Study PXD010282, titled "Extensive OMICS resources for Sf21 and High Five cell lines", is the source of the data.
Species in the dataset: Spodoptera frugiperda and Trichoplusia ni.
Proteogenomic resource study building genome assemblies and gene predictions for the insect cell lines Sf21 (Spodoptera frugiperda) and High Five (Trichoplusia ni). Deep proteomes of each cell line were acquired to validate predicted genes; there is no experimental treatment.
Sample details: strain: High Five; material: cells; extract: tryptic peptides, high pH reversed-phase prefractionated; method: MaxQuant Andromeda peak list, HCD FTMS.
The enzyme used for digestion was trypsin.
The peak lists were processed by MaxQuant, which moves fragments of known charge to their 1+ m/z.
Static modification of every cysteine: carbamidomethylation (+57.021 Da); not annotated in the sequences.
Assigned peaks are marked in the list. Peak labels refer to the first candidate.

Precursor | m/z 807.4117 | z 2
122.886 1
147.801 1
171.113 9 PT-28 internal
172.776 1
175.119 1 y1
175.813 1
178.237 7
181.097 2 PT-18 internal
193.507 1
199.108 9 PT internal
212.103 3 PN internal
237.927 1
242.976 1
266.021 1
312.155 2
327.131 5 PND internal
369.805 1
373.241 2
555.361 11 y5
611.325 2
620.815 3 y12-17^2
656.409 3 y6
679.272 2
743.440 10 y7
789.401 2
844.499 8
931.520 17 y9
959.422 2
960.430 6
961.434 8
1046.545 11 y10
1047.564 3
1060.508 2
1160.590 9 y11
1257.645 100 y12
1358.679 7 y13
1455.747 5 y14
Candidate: ASPTPNDSTSTPVLAR
Match probability: 99%
PTMs: none | Molecular formula: C67H112N20O26 | Error: +2.0 ppm | Share of listed intensity explained: 78% | Backbone bonds with an ion: 10 of 15 | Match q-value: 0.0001 | From protein: Uncharacterized protein LOC113494251 (LOC113494251, A0A7E5VJ41) | Position in protein: 394-409 | Observed mass: 1612.809 Da